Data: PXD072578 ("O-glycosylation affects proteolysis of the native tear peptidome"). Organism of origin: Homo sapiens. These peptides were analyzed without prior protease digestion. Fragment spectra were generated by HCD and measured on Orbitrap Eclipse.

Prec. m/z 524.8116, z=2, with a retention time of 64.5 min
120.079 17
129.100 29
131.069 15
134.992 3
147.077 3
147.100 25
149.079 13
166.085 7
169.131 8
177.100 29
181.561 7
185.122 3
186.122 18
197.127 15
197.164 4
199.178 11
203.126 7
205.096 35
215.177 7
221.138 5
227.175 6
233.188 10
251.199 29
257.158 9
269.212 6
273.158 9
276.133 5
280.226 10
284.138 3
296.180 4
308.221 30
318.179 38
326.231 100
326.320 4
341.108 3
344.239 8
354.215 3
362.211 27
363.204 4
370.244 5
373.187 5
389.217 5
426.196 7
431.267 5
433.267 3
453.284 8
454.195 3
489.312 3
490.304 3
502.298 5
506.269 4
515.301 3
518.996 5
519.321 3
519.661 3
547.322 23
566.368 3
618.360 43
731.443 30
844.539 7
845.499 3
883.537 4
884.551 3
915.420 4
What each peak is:
mz,ion
166.085,y(1)
362.211,y(3)
490.304,y(4)
547.322,y(5)
618.360,y(6)
731.443,y(7)
844.539,y(8)
205.096,b(2)
318.179,b(3)
431.267,b(4)
502.298,b(5)
883.537,b(9)
433.267,b(9)-H2O^2+
177.100,a(2)
257.158,int AGK
354.215,int AGKP
370.244,int LAGK
120.079,immonium F
Likeliest peptide: GFLLAGKPVF - 99%
Modifications: none | Formula: C53H81N11O11 | Calculated mass: 1047.6117 Da | Mass error: -2.9 ppm | Matched intensity: 39% | Backbone bonds with an ion: 7 of 9 | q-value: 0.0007 | Protein's organism: Homo sapiens | Stretches of unproven order: G1-F2, P8-V9